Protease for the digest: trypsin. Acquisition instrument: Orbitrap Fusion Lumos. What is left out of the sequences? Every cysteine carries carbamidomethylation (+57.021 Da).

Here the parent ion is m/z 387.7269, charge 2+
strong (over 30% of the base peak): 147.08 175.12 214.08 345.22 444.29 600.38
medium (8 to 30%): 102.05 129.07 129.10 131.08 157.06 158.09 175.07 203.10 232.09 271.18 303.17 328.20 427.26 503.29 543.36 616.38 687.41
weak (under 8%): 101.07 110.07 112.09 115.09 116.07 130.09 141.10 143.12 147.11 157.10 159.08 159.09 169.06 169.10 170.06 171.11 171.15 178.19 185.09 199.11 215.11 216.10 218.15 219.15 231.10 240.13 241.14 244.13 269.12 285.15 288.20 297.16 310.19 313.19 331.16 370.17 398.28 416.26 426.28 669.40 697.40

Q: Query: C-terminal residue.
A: Arginine (R)

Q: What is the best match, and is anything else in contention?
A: SSGVVGIR (near certain, 99%)

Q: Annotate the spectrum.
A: 112.09 -> R-17 immonium; 129.10 -> GV-28 internal; 143.12 -> GI-28 internal; 147.08 -> a2; 157.06 -> b2-18; 157.10 -> GV internal; 158.09 -> y1-17; 171.11 -> GI internal; 175.07 -> b2; 175.12 -> y1; 214.08 -> b3-18; 232.09 -> b3; 244.13 -> SGV internal; 271.18 -> y2-17; 288.20 -> y2; 303.17 -> a4; 313.19 -> GVVG internal; 328.20 -> y3-17; 331.16 -> b4; 345.22 -> y3; 427.26 -> y4-17; 444.29 -> y4; 543.36 -> y5; 600.38 -> y6; 669.40 -> y7-18; 687.41 -> y7